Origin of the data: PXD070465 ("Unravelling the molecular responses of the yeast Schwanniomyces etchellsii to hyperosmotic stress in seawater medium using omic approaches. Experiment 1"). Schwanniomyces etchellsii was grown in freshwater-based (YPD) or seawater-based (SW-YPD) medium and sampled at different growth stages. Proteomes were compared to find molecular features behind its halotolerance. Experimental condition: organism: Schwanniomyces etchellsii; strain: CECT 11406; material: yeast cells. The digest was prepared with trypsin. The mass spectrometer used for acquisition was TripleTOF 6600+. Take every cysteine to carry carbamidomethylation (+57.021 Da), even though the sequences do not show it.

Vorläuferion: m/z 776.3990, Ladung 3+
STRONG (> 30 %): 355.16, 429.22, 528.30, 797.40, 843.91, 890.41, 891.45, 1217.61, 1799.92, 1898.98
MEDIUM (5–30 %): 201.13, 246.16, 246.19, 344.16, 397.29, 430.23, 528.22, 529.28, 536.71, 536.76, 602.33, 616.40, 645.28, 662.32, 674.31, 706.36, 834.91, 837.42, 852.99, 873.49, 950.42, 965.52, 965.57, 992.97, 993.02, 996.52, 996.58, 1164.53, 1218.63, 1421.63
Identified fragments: y6 at 797.40, y15^2+ at 843.91, y16 +I at 1799.92, y17 +V at 1898.98, b4 at 429.22, y15-H2O^2+ at 834.91, y16-H2O^2+ at 891.45
Possible identities: {"(pyro)-QFGLVILTTSAGIMDHEEARR": "60%"}